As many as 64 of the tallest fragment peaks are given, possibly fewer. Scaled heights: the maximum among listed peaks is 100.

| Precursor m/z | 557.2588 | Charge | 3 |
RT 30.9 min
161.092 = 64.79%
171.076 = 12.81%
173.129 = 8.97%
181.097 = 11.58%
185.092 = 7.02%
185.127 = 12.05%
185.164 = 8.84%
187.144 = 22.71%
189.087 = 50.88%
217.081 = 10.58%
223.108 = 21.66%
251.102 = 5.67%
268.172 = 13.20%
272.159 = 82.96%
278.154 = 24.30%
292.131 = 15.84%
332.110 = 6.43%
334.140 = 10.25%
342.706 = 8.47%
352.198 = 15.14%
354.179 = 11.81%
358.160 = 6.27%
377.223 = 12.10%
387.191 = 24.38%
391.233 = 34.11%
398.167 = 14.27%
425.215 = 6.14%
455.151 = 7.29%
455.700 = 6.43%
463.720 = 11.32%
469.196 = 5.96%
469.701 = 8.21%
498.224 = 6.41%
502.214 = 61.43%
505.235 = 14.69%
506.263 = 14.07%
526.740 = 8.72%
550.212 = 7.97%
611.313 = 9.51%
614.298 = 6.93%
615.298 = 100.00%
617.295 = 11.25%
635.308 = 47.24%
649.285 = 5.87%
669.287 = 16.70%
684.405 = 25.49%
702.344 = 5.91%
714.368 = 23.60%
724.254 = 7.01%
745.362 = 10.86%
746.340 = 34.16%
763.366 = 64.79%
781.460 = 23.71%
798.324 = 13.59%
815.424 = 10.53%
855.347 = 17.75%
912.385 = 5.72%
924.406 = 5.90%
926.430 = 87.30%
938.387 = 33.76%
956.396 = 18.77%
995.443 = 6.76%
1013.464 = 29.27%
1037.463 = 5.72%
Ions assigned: 185.127 -> y1+, 272.159 -> y2+, 387.191 -> y3+, 502.214 -> y4+, 615.298 -> y5+, 714.368 -> y6+, 352.198 -> b3+, 669.287 -> b6+, 798.324 -> b7+, 855.347 -> b8+, 956.396 -> b9+, 185.092 -> y3-H2O++, 938.387 -> b9-H2O+, 469.701 -> b9-H2O++, 1037.463 -> b10-H2O+, 187.144 -> a2+, 455.151 -> int(HSDD)
Potential peptides: {"TLHSDDEGTVLDDSR(+10)": "almost certain, 99%"}
Mods: a heavy SILAC label on R15
Theoretical neutral mass: 1668.7466 Da
Mass error: +4.7 ppm
Intensity explained: 36%
Bonds covered: 10 of 14
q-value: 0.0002
Source protein: AH receptor-interacting protein (AIP, O00170)
Protein positions: 40-54
Measured neutral mass: 1668.755 Da
Residues the ladder does not order: T1-H3, S4-D6

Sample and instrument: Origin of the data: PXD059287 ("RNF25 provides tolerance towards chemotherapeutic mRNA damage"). The sample was obtained from Homo sapiens. Proteolysis was carried out with trypsin. Run on Q Exactive Plus, fragmented with HCD.